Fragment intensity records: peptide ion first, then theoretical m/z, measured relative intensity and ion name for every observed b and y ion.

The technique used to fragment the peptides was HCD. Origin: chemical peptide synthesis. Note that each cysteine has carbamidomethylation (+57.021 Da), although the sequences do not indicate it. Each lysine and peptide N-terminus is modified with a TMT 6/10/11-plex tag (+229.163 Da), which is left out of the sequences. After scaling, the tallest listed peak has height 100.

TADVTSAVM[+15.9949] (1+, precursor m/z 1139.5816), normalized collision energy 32
166.05 = 2 y1
265.12 = 2 y2
331.22 = 10 b1
402.26 = 10 b2
517.28 = 100 b3
616.35 = 43 b4
717.40 = 41 b5
804.43 = 48 b6
875.47 = 72 b7
974.54 = 49 b8

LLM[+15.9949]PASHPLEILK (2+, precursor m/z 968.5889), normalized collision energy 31
343.25 = 43 b1
376.28 = 46 y1
456.34 = 46 b2
489.36 = 27 y2
602.44 = 19 y3
603.37 = 52 b3
667.41 = 20 y10++
667.87 = 15 b10++
724.41 = 10 b11++
731.49 = 7 y4
740.92 = 7 y11++
771.46 = 11 b5
780.95 = 4 b12++
797.47 = 14 y12++
844.57 = 4 y5
858.50 = 15 b6
941.62 = 100 y6
995.55 = 32 b7
1078.68 = 19 y7
1165.71 = 19 y8
1236.75 = 7 y9
1333.80 = 77 y10
1447.82 = 7 b11
1480.84 = 7 y11
1560.90 = 6 b12
1593.92 = 9 y12

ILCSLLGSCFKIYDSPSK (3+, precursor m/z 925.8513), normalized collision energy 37
343.25 = 61 b1
376.28 = 20 y1
456.34 = 32 b2
560.36 = 39 y3
616.37 = 11 b3
647.39 = 100 y4
698.42 = 9 y8++
703.40 = 25 b4
762.42 = 14 y5
771.95 = 7 y9++
816.49 = 25 b5
869.49 = 39 b11++
895.48 = 11 y11++
923.99 = 18 y12++
926.04 = 36 b12++
929.57 = 20 b6
980.53 = 14 y13++
1038.57 = 16 y7
1065.08 = 41 b14++
1160.61 = 7 y16++
1217.15 = 9 y17++

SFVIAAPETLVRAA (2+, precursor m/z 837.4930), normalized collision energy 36
317.20 = 82 b1
464.27 = 88 b2
529.35 = 6 y5
563.34 = 100 b3
630.39 = 27 y6
676.42 = 52 b4
747.46 = 58 b5
818.50 = 65 b6
856.49 = 36 y8
927.53 = 25 y9
998.56 = 36 y10
1111.65 = 22 y11
1145.64 = 5 b9
1210.72 = 8 y12
1357.79 = 6 b11